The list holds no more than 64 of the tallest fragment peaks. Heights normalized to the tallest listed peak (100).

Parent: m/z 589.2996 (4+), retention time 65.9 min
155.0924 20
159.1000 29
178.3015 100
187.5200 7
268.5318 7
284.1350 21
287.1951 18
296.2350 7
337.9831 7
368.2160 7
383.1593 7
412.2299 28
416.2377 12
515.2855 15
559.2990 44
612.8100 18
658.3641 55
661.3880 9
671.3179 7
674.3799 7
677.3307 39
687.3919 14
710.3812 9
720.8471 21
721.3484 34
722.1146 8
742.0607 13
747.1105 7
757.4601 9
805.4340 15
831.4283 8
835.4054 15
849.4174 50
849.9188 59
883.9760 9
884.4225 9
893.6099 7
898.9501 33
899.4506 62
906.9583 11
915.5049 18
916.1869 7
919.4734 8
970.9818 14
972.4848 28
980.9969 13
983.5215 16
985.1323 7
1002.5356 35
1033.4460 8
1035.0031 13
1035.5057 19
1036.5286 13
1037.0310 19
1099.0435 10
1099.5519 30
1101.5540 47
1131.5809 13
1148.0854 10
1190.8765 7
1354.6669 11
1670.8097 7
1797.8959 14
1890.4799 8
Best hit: HEKFKVESEQQYFEIEKR
Conf.: confident, 99%
Mods: none
Chemical formula: C106H160N28O33
Calculated mass: 2353.1703 Da
Matched intensity: 63%
Backbone bonds with an ion: 13 of 17
From protein: Nucleoprotein TPR (TPR, P12270)
Residues: 43-60
Observed mass: 2353.169 Da
Fragment matches:
y5: 674.3799
z1: 159.1000
z2: 287.1951
z3: 416.2377
z5: 658.3641
z6: 805.4340
z9^2: 612.8100
z10^2: 677.3307
z11^2: 720.8471
z14^2: 898.9501
z15^2: 972.4848
z16^2: 1036.5286
c1: 155.0924
c2: 284.1350
c3: 412.2299
c4: 559.2990
c5: 687.3919
c7: 915.5049
c8: 1002.5356
c9: 1131.5809
c13^2: 849.4174
c16^2: 1035.0031
c17^2: 1099.0435
z10+1: 1354.6669
z14+1: 1797.8959
z11^2 isotope: 721.3484
c13^2 isotope: 849.9188
z14^2 isotope: 899.4506
c16^2 isotope: 1035.5057
z16^2 isotope: 1037.0310

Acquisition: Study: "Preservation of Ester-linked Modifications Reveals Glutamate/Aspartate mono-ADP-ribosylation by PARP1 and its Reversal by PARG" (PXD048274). The analysed material came from Homo sapiens. HPF1KO U2OS cells, 2 mM H2O2 10 min; whole cell or nuclear soluble lysate; acidic Arg-C Ultra digestion (pH 5, 3 h); anti-mono-ADPr peptide IP; Orbitrap Fusion Lumos with FAIMS, adenine-ion-triggered HCD or ETD fragmentation. Enzyme used for proteolysis: trypsin. The spectra come from Orbitrap Fusion Lumos, and fragmentation was by ETD.